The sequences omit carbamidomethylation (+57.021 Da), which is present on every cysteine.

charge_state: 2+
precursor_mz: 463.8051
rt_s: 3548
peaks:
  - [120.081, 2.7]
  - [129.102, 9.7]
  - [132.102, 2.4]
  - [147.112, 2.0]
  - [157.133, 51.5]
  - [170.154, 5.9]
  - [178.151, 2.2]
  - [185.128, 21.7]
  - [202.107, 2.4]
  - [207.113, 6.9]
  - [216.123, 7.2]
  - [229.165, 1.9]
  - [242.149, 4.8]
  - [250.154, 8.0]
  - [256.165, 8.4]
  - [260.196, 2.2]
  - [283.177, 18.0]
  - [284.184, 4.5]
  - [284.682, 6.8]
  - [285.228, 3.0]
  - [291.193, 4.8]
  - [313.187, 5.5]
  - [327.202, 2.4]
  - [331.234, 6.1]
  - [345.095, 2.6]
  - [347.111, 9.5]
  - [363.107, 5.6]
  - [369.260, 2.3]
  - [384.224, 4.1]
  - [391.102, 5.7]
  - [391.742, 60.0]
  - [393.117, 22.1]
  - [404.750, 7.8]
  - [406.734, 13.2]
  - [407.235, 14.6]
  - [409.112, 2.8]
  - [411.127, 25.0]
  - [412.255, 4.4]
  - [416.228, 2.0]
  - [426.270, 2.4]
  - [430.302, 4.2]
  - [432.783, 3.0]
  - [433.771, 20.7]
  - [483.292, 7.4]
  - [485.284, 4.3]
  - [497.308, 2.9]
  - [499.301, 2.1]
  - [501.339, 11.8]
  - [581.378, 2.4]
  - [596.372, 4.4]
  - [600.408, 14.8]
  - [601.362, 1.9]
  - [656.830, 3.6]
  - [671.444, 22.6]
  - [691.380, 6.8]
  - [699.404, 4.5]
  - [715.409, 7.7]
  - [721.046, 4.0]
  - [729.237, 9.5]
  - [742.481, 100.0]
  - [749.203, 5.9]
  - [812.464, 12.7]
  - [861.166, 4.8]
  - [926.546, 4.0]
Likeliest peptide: AIAAVAVALK
Confidence: 99%
Chemical formula: C43H79N11O11; Calculated mass: 925.5961 Da; Precursor mass error: -0.4 ppm; Bond coverage: 8 of 9; Precursor neutral mass: 925.596 Da; Order not shown by the fragments: A1-I2
Peak assignments: y1 +K at 147.112 | y2 +L at 260.196 | y3 +A at 331.234 | y4 +V at 430.302 | y5 +A at 501.339 | y6 +V at 600.408 | y7 +A at 671.444 | y8 +A at 742.481 | b2 +AI at 185.128 | b3 +A at 256.165 | b4 +A at 327.202 | b5 +V at 426.270 | b6 +A at 497.308 | b7 +V at 596.372 | y1-H2O at 129.102 | a2 at 157.133 | internal-AAV at 242.149 | internal-AAVA at 313.187

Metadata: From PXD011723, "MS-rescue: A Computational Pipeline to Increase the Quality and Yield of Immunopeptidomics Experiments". This sample is of Homo sapiens origin. The peptides under study were measured in the absence of a protease digestion step. The spectra were recorded on Orbitrap Fusion Lumos.